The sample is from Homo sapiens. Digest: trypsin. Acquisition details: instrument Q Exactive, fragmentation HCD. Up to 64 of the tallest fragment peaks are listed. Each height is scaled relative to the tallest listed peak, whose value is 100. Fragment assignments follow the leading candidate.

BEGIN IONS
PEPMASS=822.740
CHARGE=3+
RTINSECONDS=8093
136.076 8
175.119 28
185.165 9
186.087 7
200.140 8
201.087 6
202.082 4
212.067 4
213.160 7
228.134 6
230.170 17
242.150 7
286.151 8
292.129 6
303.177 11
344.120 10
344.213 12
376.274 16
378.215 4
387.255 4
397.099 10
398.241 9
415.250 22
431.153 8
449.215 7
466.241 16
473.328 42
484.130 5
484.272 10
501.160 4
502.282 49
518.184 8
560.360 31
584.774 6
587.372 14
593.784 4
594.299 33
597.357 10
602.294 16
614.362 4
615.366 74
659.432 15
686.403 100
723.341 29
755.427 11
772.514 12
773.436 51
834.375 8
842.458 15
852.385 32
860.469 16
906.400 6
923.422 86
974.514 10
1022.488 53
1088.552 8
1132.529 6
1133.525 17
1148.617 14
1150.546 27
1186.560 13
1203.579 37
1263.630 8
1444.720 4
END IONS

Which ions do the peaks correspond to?
136.076 (imm(Y)), 175.119 (y1), 200.140 (internal QV-CO), 201.087 (internal AE), 202.082 (internal SN), 228.134 (internal QV), 230.170 (whole tag), 242.150 (internal LQ), 286.151 (y2-NH3), 292.129 (internal QY), 303.177 (y2), 344.120 (internal NND), 344.213 (b1), 387.255 (a2), 415.250 (b2), 431.153 (internal SNND), 449.215 (y3-NH3), 466.241 (y3), 484.272 (b3-H2O), 502.282 (b3), 587.372 (a4), 594.299 (y4), 597.357 (b4-H2O), 615.366 (b4), 686.403 (b5), 723.341 (y5), 755.427 (b6-H2O), 773.436 (b6), 834.375 (y6-H2O), 842.458 (b7-H2O), 852.385 (y6), 860.469 (b7), 906.400 (y7-NH3), 923.422 (y7), 974.514 (b8), 1022.488 (y8), 1088.552 (b9), 1132.529 (y9-H2O), 1133.525 (y9-NH3), 1150.546 (y9), 1186.560 (b10-NH3), 1203.579 (b10), 1263.630 (y10), 1444.720 (b12)

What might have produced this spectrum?
[TMT6plex]-NASLASSNNDLQVAEEQYQR, 0.99

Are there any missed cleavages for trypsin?
Missed sites: 0.

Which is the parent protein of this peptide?
Golgin subfamily A member 3 (GOLGA3, Q08378), residues 495 to 514.

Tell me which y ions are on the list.
y1, y2, y3, y4, y5, y6, y7, y8, y9 and y10.